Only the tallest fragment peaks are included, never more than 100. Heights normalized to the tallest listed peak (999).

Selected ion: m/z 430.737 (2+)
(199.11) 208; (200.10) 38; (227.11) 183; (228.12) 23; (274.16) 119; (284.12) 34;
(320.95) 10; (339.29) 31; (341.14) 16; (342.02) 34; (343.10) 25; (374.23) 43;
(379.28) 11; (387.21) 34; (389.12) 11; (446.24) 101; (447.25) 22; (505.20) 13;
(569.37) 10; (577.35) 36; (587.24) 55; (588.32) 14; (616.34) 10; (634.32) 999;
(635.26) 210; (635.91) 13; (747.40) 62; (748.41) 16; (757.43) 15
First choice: ILGMGDVR
ID confidence: confident
Other contenders: none
PTMs: none | Chemical formula: C36H65N11O11S | Monoisotopic mass: 859.4586 Da | Explained intensity: 89% | Bonds covered: 5 of 7 | Protein match: Signal recognition particle protein (ffh, Q601Z1) | Protein positions: 292-299 | Taxon: Mesomycoplasma hyopneumoniae | Observed mass: 859.459 Da | Residues the ladder does not order: G5-D6, V7-R8
Peak assignments:
634.32: y6
635.26: y6 iso1
199.11: a2
227.11: b2
274.16: y2
446.24: y4
747.40: y7
587.24: b6
374.23: y7(2+)
577.35: y5
387.21: a4
284.12: b3
447.25: y4 iso1
748.41: y7 iso1
588.32: b6 iso1

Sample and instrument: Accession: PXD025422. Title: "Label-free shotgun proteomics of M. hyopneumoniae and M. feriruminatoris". Species listed for the study: Mesomycoplasma hyopneumoniae 232 and Mycoplasma feriruminatoris. Conditions of this sample: strain: 232; material: cells; medium: Hayflick medium without glucose with 0.5% sodium pyruvate; time: 48 h growth. For digestion, trypsin was used. Precursors were fragmented using CID; instrument: LTQ Orbitrap Velos. Fragment masses are of low resolution, good to about 0.5 m/z.